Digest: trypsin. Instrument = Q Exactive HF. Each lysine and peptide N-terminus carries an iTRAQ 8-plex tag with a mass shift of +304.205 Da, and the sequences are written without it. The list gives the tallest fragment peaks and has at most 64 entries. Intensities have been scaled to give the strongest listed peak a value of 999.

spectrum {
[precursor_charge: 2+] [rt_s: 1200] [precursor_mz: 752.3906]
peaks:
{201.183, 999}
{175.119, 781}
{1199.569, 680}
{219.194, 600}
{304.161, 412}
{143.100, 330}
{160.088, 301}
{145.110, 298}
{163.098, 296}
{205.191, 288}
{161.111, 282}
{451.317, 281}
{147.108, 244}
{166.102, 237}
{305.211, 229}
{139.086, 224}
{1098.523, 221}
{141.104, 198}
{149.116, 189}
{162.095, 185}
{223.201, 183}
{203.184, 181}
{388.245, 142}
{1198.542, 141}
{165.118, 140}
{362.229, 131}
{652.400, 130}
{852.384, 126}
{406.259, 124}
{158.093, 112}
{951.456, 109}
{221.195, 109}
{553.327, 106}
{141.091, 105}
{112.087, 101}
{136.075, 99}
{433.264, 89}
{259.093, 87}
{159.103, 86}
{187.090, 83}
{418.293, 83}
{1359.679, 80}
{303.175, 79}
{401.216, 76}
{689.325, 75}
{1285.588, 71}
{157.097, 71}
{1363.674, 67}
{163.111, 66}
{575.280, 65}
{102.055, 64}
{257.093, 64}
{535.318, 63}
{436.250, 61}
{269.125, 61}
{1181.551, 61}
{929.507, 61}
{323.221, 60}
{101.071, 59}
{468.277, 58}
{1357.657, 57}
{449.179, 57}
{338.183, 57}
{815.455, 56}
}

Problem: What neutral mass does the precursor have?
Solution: The expression (m/z − 1.00728) × 2 evaluates to 1502.767 Da.

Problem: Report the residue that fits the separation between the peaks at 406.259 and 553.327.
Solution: The two peaks differ by 147.068; this matches phenylalanine (F), residue mass 147.068.

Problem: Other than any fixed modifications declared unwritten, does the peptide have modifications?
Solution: None to report.

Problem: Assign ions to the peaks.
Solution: 175.119 -> y1+ +R, 304.161 -> y2+ +E, 575.280 -> y5+ +AAE, 689.325 -> y6+ +N, 852.384 -> y7+ +Y, 951.456 -> y8+ +V, 1098.523 -> y9+ +F, 406.259 -> b1+ +T, 553.327 -> b2+ +F, 652.400 -> b3+ +V, 815.455 -> b4+ +Y, 929.507 -> b5+ +N, 158.093 -> y1-NH3+, 535.318 -> b2-H2O+, 102.055 -> immonium E, 112.087 -> immonium R-NH3, 136.075 -> immonium Y, 305.211 -> cleaved tag

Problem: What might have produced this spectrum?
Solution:
1. TFVYNAAEER 99%

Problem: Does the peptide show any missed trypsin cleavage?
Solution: None were missed.

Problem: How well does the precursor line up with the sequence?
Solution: Theory gives m/z 752.3909; the error is then -0.4 ppm.

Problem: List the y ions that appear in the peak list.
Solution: y1, y2, y5, y6, y7, y8 and y9.